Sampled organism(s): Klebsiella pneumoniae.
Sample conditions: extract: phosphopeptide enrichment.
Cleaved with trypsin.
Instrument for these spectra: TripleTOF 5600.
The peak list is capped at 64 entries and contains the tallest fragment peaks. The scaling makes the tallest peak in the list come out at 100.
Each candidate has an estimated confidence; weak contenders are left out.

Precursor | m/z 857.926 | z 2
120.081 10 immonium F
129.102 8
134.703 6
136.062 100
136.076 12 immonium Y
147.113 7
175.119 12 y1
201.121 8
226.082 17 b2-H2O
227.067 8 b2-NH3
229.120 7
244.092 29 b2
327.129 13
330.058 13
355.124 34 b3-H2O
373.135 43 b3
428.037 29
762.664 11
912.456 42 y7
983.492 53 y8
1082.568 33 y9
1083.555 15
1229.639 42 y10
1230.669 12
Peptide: ENEIFVAPNSLYYR (0.99)
Elemental formula: C79H115N19O24 | Bond coverage: 7 of 13 | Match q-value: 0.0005 | Neutral mass: 1713.837 Da